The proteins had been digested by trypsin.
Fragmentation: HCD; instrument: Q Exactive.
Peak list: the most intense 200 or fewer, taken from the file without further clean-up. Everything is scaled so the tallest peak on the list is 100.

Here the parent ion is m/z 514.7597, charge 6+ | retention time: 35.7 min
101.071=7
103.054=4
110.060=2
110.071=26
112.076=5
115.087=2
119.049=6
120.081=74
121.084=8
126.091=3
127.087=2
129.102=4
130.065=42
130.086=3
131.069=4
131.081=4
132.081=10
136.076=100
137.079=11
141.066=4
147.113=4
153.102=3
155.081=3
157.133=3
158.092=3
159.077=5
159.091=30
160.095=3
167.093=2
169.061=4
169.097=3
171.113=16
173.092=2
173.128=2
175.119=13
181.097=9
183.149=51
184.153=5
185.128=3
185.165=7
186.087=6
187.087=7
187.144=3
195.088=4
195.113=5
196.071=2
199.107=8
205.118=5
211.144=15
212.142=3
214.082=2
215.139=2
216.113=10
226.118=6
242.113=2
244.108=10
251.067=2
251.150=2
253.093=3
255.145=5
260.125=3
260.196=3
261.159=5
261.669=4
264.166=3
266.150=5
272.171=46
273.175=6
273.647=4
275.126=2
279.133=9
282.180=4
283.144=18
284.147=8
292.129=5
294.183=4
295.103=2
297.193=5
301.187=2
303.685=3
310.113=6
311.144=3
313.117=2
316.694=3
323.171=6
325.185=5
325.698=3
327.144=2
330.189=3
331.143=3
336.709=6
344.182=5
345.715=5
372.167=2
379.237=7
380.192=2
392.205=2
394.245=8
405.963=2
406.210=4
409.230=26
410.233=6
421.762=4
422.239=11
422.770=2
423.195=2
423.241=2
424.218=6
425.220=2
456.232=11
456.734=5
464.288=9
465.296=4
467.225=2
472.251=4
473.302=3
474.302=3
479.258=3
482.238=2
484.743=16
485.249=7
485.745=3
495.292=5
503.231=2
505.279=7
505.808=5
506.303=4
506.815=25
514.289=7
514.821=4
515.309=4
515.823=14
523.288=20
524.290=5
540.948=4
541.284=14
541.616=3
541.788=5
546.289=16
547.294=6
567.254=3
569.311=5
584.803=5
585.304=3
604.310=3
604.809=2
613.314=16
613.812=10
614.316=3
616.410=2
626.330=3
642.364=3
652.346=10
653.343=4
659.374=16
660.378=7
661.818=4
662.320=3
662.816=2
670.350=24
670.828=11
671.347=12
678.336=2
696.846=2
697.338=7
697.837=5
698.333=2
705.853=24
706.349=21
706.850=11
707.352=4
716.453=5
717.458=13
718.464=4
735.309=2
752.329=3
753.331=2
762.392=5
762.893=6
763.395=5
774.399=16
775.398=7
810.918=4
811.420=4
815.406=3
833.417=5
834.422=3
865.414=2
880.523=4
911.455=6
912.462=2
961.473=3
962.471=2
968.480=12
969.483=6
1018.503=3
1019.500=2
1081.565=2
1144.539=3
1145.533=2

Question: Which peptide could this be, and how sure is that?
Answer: {"TPPAGVFYQGWSATPIANGSLGHDIHHPR": 0.99}

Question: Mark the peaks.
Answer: immonium Q 101.071, immonium H 110.071, immonium F 120.081, immonium F iso1 121.084, int. SA-CO 131.081, immonium Y 136.076, immonium Y iso1 137.079, int. SA-H2O 141.066, int. AT-H2O 155.081, int. IA-CO 157.133, y1-NH3 158.092, int. SA 159.077, immonium W 159.091, immonium W iso1 160.095, int. GH-CO 167.093, int. PA 169.097, a2 171.113, int. AT 173.092, y1 175.119, b2-H2O 181.097, int. PI-CO 183.149, int. PI-CO iso1 184.153, int. IA 185.128, int. QG 186.087, int. GH 195.088, int. PP 195.113, b2 199.107, y3++ 205.118, int. PI 211.144, int. GW-CO 216.113, int. PAG 226.118, int. SAT-H2O 242.113, int. GW 244.108, int. IH 251.150, int. HD 253.093, y2-NH3 255.145, int. SAT 260.125, int. PPA 266.150, y2 272.171, y2 iso1 273.175, y4++ 273.647, int. HH 275.126, int. PIA 282.180, int. YQ 292.129, int. GHD 310.113, int. PPAG 323.171, int. PAGV 325.185, y5++ 330.189, int. QGW 372.167, y3-NH3 392.205, b5-H2O 406.210, y3 409.230, y3 iso1 410.233, int. PPAGV 422.239, int. LGHD 423.195, int. PPAGV iso1 423.241, b5 424.218, b5 iso1 425.220, y7++ 456.232, y7++ iso1 456.734, int. GVFY 467.225, int. PAGVF 472.251, y8++ 484.743, y8++ iso1 485.249, a6 495.292, b6-H2O 505.279, b6 523.288, b6 iso1 524.290, y15+++ 540.948, y9++ 541.284, y9++ iso1 541.788, y4 546.289, y4 iso1 547.294, int. PPAGVF 569.311, y10++ 584.803, y10++ iso1 585.304, y11-H2O++ 604.310, y11-H2O++ iso1 604.809, y11++ 613.314, y11++ iso1 613.812, y11++ iso2 614.316, a7 642.364, b7-H2O 652.346, b7-H2O iso1 653.343, y5 659.374, y5 iso1 660.378, y12-NH3++ 661.818, y12-NH3++ iso1 662.320, b7 670.350, y13-H2O++ 696.846, y13-NH3++ 697.338, y13-NH3++ iso1 697.837, y13-NH3++ iso2 698.333, y13++ 705.853, y13++ iso1 706.349, y13++ iso2 706.850, y13++ iso3 707.352, y14++ 762.392, y14++ iso1 762.893, y14++ iso2 763.395, y6 774.399, y6 iso1 775.398, y15++ 810.918, y15++ iso1 811.420, b8-H2O 815.406, b8 833.417, b8 iso1 834.422, y7 911.455, y7 iso1 912.462, b9 961.473, b9 iso1 962.471, y8 968.480, y8 iso1 969.483, b10 1018.503, b10 iso1 1019.500, y9 1081.565

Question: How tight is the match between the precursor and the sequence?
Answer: theoretical_mz=514.7600; error=-0.5 ppm.

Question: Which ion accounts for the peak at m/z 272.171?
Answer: Identity of m/z 272.171: y2 - the last 2 residues (PR), charge 1+.